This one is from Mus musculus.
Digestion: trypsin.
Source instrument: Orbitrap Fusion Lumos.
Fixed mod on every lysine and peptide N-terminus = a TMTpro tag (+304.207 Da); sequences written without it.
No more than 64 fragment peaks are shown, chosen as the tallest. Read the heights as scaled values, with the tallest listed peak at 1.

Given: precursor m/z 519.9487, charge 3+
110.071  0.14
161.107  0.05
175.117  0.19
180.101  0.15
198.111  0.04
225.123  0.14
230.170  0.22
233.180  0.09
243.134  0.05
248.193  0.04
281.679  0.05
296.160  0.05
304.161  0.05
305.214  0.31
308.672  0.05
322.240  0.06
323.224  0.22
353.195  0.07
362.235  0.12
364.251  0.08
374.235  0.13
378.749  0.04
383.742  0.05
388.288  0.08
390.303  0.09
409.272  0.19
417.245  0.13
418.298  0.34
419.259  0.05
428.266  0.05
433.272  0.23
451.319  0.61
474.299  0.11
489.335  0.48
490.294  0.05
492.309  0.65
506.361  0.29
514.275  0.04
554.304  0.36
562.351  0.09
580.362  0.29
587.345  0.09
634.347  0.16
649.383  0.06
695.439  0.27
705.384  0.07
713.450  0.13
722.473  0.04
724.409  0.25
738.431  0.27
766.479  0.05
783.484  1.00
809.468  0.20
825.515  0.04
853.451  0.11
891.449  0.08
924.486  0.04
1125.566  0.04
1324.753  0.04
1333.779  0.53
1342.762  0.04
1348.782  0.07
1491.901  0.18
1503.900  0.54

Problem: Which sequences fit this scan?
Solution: QSNAEGIHLER - 99%

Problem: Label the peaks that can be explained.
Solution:
175.117 → y1 +R
304.161 → y2 +E
417.245 → y3 +L
554.304 → y4 +H
724.409 → y6 +GI
853.451 → y7 +E
924.486 → y8 +A
1125.566 → y10 +SN
433.272 → b1 +Q
634.347 → b3 +SN
705.384 → b4 +A
891.449 → b6 +EG
649.383 → y5-H2O
492.309 → a2
514.275 → precursor-NH3³⁺
110.071 → Imm-H
305.214 → whole tag

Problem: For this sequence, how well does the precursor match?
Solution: The m/z should be 519.9483 in theory, so the error is +0.7 ppm.

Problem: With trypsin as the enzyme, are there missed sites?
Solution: No missed cleavages.

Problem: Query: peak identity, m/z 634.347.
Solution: The ion observed at m/z 634.347 is b3. It represents the first 3 residues (QSN), charge 1+.